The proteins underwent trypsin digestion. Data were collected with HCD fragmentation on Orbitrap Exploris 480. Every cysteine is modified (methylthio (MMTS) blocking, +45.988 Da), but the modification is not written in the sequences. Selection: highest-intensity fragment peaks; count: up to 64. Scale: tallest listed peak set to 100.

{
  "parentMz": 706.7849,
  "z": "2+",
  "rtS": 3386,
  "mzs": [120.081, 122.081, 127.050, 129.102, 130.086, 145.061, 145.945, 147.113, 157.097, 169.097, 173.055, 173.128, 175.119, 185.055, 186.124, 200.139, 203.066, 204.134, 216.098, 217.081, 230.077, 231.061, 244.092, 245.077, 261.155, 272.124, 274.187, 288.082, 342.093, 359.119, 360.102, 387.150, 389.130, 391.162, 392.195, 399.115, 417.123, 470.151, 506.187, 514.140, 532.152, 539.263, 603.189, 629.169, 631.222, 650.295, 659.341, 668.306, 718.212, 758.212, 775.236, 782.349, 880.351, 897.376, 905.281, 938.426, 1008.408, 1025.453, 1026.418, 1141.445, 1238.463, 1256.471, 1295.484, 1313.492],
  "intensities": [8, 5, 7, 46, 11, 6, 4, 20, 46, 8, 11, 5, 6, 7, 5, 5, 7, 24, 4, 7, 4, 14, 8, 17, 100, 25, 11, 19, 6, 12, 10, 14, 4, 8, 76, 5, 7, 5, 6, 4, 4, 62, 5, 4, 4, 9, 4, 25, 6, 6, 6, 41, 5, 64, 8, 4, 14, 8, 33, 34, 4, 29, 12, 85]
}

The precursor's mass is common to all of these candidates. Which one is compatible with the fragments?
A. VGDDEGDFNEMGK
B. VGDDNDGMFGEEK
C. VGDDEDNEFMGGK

(C)

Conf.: near certain
Fragment matches: 147.113 (y1); 204.134 (y2); 261.155 (y3); 392.195 (y4); 539.263 (y5); 668.306 (y6); 782.349 (y7); 897.376 (y8); 1026.418 (y9); 1141.445 (y10); 1256.471 (y11); 1313.492 (y12); 157.097 (b2); 272.124 (b3); 387.150 (b4); 631.222 (b6); 130.086 (y1-NH3); 186.124 (y2-H2O); 650.295 (y6-H2O); 880.351 (y8-NH3); 1008.408 (y9-H2O); 1238.463 (y11-H2O); 1295.484 (y12-H2O); 129.102 (a2); 145.061 (int GD-CO); 173.055 (int GD); 203.066 (int DD-CO); 216.098 (int NE-CO); 217.081 (int DE-CO); 230.077 (int DN); 231.061 (int DD); 244.092 (int NE); 245.077 (int DE); 288.082 (int GDD); 342.093 (int DDE-H2O); 359.119 (int EDN); 360.102 (int DDE); 391.162 (int NEF); 417.123 (int GDDE); 506.187 (int DNEF); 120.081 (imm F)